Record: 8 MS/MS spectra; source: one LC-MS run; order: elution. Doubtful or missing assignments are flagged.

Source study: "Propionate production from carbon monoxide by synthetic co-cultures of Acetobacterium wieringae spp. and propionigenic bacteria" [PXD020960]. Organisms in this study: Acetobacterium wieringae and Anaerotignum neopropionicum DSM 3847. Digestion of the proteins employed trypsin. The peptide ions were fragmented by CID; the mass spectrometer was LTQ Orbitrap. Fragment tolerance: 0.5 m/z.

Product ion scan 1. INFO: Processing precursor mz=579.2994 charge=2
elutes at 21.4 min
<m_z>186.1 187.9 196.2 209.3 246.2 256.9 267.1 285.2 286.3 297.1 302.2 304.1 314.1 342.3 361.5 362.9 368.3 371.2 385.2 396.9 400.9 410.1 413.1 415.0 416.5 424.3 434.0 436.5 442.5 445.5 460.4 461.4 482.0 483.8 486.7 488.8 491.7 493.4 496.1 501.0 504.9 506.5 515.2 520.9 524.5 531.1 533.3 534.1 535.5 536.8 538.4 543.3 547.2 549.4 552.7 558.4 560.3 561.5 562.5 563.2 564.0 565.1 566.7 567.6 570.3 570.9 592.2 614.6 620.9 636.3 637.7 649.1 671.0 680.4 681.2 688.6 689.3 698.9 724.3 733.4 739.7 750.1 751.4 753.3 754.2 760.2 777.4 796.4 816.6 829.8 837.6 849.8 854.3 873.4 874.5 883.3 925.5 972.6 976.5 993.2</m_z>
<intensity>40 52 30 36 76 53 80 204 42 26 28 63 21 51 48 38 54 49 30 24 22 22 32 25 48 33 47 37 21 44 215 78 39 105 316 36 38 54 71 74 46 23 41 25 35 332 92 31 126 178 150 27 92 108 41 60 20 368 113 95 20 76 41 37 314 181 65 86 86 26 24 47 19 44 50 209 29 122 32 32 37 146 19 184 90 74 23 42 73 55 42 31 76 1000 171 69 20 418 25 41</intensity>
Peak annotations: {"460.4": "y(4)", "688.6": "y(6) +LD", "873.4": "y(8) +GQ", "972.6": "y(9) +V", "486.7": "y(9)++", "186.1": "b(2) +NA", "285.2": "b(3) +V", "342.3": "b(4) +G", "267.1": "b(3)-H2O", "680.4": "b(7)-H2O", "837.6": "b(9)-NH3", "570.3": "p-H2O++", "461.4": "y(4) isotope", "874.5": "y(8) isotope"}
Proposed peptide: NAVGQLDGVER
Confidence: 0.85
Other candidates: something unlisted [0.15]

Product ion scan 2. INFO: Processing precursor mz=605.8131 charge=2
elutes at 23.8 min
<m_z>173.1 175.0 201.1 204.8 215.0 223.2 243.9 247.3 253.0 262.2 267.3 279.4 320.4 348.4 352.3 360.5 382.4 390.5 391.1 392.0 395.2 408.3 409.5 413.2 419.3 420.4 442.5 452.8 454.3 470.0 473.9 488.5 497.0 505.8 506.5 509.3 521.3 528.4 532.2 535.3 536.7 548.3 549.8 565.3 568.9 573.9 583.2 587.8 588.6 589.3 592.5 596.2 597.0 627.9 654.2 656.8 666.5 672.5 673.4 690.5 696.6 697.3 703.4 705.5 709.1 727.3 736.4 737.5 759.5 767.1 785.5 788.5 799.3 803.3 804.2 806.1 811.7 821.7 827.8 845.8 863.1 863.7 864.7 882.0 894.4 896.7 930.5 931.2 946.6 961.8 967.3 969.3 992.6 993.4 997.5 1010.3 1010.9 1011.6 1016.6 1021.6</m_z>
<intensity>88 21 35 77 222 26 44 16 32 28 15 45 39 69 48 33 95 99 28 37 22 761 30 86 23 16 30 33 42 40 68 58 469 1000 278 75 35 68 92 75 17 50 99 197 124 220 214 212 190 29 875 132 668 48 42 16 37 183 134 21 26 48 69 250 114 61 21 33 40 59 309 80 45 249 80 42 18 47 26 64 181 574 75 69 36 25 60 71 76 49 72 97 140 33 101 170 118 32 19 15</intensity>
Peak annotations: {"408.3": "y(3) +NM[Oxidation]K", "521.3": "y(4) +L", "592.5": "y(5) +A", "705.5": "y(6) +I", "863.7": "y(8) +GT", "505.8": "y(9)++ +M[Oxidation]", "201.1": "b(2) +SI", "690.5": "b(7)", "803.3": "b(8) +L", "788.5": "y(7)-H2O", "992.6": "y(9)-H2O", "497.0": "y(9)-H2O++", "672.5": "b(7)-H2O", "785.5": "b(8)-H2O", "173.1": "a(2)", "597.0": "p-H2O++", "804.2": "b(8) isotope", "864.7": "y(8) isotope", "993.4": "y(9)-H2O isotope"}
Proposed peptide: SIM[Oxidation]GTIALNM[Oxidation]K
Confidence: 0.95
Other candidates: nothing close

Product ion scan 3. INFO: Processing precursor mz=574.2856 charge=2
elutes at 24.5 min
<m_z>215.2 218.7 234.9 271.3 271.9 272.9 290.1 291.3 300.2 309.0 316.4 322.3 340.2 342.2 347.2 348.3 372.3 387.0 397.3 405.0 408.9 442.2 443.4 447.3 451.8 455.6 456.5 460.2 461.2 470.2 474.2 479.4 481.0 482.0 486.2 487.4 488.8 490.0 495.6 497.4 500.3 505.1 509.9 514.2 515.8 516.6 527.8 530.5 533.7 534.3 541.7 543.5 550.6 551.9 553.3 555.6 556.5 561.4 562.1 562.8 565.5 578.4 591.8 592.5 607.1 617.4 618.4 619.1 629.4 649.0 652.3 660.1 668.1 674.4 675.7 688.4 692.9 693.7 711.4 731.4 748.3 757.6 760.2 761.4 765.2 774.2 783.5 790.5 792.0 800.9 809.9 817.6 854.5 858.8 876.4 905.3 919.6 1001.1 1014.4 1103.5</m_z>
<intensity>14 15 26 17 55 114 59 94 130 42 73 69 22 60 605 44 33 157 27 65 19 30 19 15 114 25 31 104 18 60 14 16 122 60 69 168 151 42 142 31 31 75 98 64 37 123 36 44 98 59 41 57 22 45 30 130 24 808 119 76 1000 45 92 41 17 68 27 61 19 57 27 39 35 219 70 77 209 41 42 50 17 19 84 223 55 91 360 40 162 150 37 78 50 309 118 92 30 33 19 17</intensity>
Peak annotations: {"290.1": "y(2) +DR", "347.2": "y(3) +G", "460.2": "y(4) +I", "561.4": "y(5) +T", "674.4": "y(6) +I", "761.4": "y(7) +S", "876.4": "y(8) +D", "387.0": "b(4)", "474.2": "b(5) +S", "688.4": "b(7) +IT", "442.2": "y(4)-H2O", "783.5": "b(8)-H2O", "565.5": "p-H2O++", "461.2": "y(4) isotope"}
Proposed peptide: GDVDSITIGDR
Confidence: 0.95
Other candidates: nothing close

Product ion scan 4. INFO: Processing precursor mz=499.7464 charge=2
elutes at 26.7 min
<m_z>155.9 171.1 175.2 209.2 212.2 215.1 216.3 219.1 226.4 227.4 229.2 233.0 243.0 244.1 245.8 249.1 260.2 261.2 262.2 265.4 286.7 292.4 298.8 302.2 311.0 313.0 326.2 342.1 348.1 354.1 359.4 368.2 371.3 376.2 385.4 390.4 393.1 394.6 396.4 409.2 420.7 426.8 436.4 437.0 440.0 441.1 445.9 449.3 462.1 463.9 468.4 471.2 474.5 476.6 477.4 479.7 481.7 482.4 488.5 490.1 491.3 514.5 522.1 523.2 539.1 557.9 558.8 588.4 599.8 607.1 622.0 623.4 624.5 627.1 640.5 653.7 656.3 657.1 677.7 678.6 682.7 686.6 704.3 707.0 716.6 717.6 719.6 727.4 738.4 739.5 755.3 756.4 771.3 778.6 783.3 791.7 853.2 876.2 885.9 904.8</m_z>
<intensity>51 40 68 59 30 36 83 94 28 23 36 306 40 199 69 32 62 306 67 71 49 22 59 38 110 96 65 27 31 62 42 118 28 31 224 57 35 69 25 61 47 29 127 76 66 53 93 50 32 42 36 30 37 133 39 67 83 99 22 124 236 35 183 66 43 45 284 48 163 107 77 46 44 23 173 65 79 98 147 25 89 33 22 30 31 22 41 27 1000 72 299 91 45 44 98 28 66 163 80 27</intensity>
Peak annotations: {"244.1": "y(2) +PK", "738.4": "y(6)", "261.2": "b(2) +LF", "376.2": "b(3) +D", "755.3": "b(6) +TYD", "342.1": "y(3)-NH3", "233.0": "a(2)", "348.1": "a(3)", "739.5": "y(6) isotope", "756.4": "b(6) isotope"}
Proposed peptide: LFDTYDPK
Confidence: 0.70
Other candidates: something unlisted [0.30]

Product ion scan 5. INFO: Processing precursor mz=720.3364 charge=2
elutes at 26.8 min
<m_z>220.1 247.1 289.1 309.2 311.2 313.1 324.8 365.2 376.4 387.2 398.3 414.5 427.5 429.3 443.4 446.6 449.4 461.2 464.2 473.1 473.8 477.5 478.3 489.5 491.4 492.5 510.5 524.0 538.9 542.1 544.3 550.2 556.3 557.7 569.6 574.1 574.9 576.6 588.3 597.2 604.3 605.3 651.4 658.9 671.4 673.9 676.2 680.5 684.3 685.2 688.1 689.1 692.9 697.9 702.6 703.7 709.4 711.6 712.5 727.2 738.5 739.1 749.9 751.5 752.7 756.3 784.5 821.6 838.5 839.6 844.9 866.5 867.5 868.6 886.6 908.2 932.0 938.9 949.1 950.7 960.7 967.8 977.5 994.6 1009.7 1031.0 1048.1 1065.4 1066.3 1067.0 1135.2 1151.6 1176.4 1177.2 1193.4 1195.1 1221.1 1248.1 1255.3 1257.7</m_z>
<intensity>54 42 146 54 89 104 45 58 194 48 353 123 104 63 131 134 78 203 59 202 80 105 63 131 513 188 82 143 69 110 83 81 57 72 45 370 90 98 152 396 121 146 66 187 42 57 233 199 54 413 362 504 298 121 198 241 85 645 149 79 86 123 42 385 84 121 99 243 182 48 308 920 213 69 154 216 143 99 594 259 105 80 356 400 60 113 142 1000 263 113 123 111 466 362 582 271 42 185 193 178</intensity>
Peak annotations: {"289.1": "y(2) +NR", "491.4": "y(4) +DS", "604.3": "y(5) +I", "751.5": "y(6) +F", "866.5": "y(7) +D", "994.6": "y(8) +Q", "1065.4": "y(9) +A", "1193.4": "y(10) +Q", "597.2": "y(10)++", "247.1": "b(2) +M[Oxidation]V", "574.1": "b(5) +QAQ", "689.1": "b(6) +D", "1151.6": "b(10)", "473.1": "y(4)-H2O", "556.3": "b(5)-H2O", "711.6": "p-H2O++", "492.5": "y(4) isotope", "867.5": "y(7) isotope", "1066.3": "y(9) isotope"}
Proposed peptide: M[Oxidation]VQAQDFIDSNR
Confidence: 0.99
Other candidates: nothing close

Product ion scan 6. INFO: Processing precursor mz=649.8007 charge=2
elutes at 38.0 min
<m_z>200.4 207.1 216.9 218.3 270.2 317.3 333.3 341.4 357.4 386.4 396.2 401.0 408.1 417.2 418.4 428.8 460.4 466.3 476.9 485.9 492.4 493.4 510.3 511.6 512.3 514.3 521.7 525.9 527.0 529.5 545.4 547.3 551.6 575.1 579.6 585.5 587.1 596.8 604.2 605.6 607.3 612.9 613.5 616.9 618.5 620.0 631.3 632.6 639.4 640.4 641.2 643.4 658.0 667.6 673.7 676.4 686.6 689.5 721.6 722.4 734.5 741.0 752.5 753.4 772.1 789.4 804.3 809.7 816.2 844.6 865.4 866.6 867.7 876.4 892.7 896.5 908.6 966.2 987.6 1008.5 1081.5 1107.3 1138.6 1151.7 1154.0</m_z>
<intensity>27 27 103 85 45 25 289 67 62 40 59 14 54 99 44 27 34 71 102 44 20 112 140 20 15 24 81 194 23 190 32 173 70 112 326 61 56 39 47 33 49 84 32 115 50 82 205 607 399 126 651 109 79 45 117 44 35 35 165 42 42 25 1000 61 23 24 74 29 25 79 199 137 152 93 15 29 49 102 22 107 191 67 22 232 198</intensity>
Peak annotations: {"510.3": "y(4)", "639.4": "y(5) +E", "752.5": "y(6) +L", "865.4": "y(7) +L", "1081.5": "y(9) +DT", "1138.6": "y(10) +G", "218.3": "b(2) +C[Carbamidomethyl]G", "333.3": "b(3) +D", "547.3": "b(5) +TL", "789.4": "b(7) +LE", "876.4": "b(8) +S", "492.4": "y(4)-H2O", "493.4": "y(4)-NH3", "734.5": "y(6)-H2O", "641.2": "p-H2O++", "640.4": "y(5) isotope", "753.4": "y(6) isotope", "866.6": "y(7) isotope"}
Proposed peptide: C[Carbamidomethyl]GDTLLESFEK
Confidence: 0.99
Other candidates: nothing close

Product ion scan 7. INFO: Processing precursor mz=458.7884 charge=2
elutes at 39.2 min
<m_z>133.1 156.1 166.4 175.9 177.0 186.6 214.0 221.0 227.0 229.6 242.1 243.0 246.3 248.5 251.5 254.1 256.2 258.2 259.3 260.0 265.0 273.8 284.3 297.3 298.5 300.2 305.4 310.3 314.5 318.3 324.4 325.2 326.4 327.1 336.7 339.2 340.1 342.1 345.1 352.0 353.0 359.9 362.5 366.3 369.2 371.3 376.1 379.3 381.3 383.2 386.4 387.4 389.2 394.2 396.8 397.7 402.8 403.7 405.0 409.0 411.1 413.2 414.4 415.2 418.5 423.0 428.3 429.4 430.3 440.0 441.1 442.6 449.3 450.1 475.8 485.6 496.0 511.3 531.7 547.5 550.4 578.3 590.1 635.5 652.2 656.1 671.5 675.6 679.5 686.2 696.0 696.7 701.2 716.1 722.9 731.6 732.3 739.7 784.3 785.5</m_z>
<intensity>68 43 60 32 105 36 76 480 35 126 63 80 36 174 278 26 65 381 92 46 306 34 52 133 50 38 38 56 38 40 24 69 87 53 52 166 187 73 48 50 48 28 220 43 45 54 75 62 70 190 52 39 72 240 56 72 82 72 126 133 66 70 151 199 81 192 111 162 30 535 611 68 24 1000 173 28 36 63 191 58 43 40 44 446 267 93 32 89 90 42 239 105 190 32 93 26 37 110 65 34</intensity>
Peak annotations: -
Proposed peptide: unknown

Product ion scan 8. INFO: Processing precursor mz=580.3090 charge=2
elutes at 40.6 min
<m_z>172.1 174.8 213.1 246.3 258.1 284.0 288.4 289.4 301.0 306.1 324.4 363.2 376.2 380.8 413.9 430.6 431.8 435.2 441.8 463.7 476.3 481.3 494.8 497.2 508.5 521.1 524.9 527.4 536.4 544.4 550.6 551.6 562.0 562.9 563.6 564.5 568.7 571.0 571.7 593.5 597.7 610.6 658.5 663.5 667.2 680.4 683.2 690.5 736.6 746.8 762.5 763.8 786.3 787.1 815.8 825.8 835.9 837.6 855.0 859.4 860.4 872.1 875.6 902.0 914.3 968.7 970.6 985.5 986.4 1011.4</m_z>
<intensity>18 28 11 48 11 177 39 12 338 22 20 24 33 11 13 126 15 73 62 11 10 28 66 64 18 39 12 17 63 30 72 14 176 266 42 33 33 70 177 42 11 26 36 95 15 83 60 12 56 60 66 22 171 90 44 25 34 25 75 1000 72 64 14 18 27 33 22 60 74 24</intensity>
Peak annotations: {"435.2": "y(3) +FIR", "663.5": "y(5) +LD", "762.5": "y(6) +V", "859.4": "y(7) +P", "430.6": "y(7)++", "494.8": "y(8)++ +E", "301.0": "b(3) +GNE", "497.2": "b(5) +PV", "985.5": "b(9)", "970.6": "y(8)-H2O", "284.0": "b(3)-NH3", "860.4": "y(7) isotope"}
Proposed peptide: GNEPVLDFIR
Confidence: 0.99
Other candidates: nothing close